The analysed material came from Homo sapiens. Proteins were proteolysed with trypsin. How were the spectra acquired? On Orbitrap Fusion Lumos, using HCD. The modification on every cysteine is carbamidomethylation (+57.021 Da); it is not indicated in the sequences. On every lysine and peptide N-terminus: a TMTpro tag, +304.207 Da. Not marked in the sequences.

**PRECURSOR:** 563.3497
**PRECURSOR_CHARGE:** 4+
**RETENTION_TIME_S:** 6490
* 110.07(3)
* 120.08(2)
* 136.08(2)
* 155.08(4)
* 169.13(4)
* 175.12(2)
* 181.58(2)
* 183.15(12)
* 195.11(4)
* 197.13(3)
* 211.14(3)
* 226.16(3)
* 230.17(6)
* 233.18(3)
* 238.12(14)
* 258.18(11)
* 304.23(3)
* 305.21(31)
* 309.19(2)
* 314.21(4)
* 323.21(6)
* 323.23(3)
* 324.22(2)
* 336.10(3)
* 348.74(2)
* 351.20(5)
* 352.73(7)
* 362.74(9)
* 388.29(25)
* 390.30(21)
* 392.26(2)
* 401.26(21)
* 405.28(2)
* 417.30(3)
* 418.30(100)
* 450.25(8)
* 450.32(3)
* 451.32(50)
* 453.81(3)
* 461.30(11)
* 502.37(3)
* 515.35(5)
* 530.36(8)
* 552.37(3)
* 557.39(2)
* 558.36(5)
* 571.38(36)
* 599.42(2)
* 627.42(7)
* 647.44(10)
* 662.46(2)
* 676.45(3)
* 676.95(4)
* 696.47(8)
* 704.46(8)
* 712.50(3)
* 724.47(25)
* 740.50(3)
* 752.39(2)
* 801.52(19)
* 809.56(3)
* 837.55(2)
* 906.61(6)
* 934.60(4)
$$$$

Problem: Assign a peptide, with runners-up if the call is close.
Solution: LPPPKPLPGT(ph)LK - very high

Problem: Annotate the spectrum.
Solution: 155.08 -> PG internal; 183.15 -> PL-CO internal; 195.11 -> PP internal; 211.14 -> PL internal; 305.21 -> tag ion; 324.22 -> y3-H3PO4^2; 336.10 -> PGT(ph) internal; 352.73 -> y4-H3PO4^2; 390.30 -> a1; 401.26 -> y5-H3PO4^2; 418.30 -> b1; 450.25 -> y5^2; 451.32 -> y1; 502.37 -> PK-CO internal; 515.35 -> b2; 530.36 -> PK internal; 571.38 -> b5^2; 627.42 -> PPK internal; 647.44 -> y3-H3PO4; 676.45 -> b7^2; 676.95 -> b7^2 isotope; 704.46 -> y4-H3PO4; 724.47 -> PPPK internal; 740.50 -> PKPL internal; 801.52 -> y5-H3PO4; 837.55 -> PPKPL internal; 934.60 -> PPPKPL internal